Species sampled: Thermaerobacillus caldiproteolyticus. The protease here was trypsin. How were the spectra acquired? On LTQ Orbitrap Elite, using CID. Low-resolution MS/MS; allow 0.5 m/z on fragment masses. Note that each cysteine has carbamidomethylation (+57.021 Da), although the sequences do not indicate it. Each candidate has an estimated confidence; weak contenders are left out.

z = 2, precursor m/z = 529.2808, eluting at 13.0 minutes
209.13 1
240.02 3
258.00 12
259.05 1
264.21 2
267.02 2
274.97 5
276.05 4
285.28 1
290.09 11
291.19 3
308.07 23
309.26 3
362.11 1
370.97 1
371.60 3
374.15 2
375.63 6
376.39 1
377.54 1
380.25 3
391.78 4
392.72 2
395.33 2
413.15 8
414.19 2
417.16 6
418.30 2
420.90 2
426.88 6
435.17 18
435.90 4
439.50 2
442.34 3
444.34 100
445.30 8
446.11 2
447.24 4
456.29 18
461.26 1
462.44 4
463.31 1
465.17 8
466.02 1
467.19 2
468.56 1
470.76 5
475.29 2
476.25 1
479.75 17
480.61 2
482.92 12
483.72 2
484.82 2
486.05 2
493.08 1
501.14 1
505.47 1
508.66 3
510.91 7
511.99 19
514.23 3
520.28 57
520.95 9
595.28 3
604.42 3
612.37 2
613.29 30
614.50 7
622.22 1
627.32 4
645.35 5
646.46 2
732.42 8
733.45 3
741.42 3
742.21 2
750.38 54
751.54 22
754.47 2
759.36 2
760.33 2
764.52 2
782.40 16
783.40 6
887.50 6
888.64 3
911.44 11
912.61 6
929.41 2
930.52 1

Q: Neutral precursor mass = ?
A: From (m/z − 1.00728) × 2 we get 1056.547 Da.

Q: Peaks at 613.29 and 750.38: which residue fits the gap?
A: The spacing of 137.09 matches histidine (H), whose residue mass is 137.06.

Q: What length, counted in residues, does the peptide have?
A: The peptide has 9 residues.

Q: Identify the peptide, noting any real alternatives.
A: {"VAHHSLHEK": "99%"}

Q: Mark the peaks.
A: 444.34 [y7 2+] | 520.28 [parent-H2O 2+] | 750.38 [y6] | 613.29 [y5] | 308.07 [b3] | 751.54 [y6 isotope] | 435.17 [y7-H2O 2+] | 456.29 [b8 2+] | 479.75 [y8 2+] | 782.40 [b7] | 290.09 [b3-H2O] | 911.44 [b8] | 732.42 [y6-H2O] | 413.15 [y3] | 912.61 [b8 isotope] | 887.50 [y7] | 783.40 [b7 isotope] | 645.35 [b6] | 627.32 [b6-H2O] | 514.23 [b5-H2O] | 595.28 [y5-H2O] | 888.64 [y7 isotope] | 646.46 [b6 isotope] | 414.19 [y3 isotope]

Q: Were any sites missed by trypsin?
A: No.

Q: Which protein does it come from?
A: Glucose-6-phosphate isomerase (pgi, A0A7W0BZ26), residues 29 to 37.

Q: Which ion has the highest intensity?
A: m/z 444.34 represents y7 2+, namely the last 7 residues (HHSLHEK), charge 2+.

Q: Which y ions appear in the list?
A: y3, y5, y6, y7 and y8.